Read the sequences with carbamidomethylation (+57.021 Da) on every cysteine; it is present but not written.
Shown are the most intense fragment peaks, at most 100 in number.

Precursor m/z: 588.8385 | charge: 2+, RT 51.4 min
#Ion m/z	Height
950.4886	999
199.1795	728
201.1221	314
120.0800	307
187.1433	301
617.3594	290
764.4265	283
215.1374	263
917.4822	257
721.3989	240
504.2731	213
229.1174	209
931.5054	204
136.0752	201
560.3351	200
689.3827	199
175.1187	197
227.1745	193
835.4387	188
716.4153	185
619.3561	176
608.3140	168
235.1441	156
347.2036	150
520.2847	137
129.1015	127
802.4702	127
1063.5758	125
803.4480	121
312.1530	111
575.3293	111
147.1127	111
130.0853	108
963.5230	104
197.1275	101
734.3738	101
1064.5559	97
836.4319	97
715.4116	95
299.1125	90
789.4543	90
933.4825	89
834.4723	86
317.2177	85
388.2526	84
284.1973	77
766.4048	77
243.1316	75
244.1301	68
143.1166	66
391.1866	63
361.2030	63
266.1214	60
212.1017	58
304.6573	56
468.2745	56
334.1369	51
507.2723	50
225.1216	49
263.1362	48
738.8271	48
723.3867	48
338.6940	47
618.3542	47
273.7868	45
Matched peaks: 120.0800 is imm(F), 175.1187 is y1, 199.1795 is a2, 227.1745 is b2, 284.1973 is b3, 334.1369 is int(GEF), 391.1866 is y3, 504.2731 is y4, 617.3594 is y5, 764.4265 is y6, 950.4886 is y8, 1063.5758 is y9
Rank 1: LLGEFILSER (90%)
Calculated monoisotopic mass: 1175.6550 Da; Precursor mass error: +6.3 ppm; Explained intensity: 35%; Backbone bonds with an ion: 8 of 9; From protein: CCA tRNA nucleotidyltransferase 1, mitochondrial (hpo-31, Q93795); Protein positions: 300-309; Protein's organism: Caenorhabditis elegans; Neutral mass: 1175.662 Da; Residues whose order the peaks leave open: S8-E9

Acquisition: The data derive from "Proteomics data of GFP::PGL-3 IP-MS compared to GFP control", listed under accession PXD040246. The biological source of the sample is Caenorhabditis elegans. Experimental condition: material: embryos; treatment: heat stress (26 °C); extract: GFP-Trap immunoprecipitation. The enzyme used for digestion was trypsin. These are HCD spectra acquired on Orbitrap Exploris 480.